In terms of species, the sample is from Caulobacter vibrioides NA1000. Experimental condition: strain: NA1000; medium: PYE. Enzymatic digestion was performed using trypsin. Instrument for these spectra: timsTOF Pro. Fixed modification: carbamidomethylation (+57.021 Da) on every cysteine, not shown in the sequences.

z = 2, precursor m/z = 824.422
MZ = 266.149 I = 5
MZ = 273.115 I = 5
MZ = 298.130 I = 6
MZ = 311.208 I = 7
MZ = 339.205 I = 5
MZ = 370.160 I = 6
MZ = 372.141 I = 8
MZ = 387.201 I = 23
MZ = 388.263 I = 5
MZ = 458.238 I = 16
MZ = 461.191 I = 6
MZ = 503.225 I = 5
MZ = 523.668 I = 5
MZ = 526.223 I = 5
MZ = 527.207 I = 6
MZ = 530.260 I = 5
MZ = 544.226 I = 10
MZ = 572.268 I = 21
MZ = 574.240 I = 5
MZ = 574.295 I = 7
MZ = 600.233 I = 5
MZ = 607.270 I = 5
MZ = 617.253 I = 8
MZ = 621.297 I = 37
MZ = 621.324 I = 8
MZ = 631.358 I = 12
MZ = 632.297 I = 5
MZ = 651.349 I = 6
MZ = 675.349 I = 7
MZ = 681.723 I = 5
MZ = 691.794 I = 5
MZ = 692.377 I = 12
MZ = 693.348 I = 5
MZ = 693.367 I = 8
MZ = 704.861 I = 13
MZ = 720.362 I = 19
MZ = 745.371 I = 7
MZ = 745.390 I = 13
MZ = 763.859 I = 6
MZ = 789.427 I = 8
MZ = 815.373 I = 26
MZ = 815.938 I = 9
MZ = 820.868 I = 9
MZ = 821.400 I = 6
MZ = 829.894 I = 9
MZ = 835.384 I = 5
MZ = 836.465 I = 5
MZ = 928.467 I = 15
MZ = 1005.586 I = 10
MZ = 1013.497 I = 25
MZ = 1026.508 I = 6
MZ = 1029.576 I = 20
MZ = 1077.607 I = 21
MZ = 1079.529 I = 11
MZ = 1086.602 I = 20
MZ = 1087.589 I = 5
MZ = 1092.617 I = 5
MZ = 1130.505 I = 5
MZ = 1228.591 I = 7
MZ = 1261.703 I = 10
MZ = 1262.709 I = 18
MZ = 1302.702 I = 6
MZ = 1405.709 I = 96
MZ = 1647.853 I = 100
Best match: SASTSQGPVLVYAPDR
Conf.: firm
Modifications: none | Chemical formula: C71H114N20O25 | Theoretical neutral mass: 1646.8264 Da | Cleavages seen: 8 of 15 | Source protein: ADP-heptose:LPS heptosyltransferase (CCNA_03416, A0A0H3CD77) | Precursor neutral mass: 1646.829 Da
Explained peaks:
ion	m/z
y5	621.297
y3	387.201
y9	1029.576
y10	1086.602
y6	720.362
y4	458.238
b10	928.467
y14^2	745.390
y12^2	651.349
Apparently also in the isolation window: AGLPPANAPNLTPEER (2+), giving b4 339.205, y4 530.260, b8 692.377, b9 789.427, y13 1405.709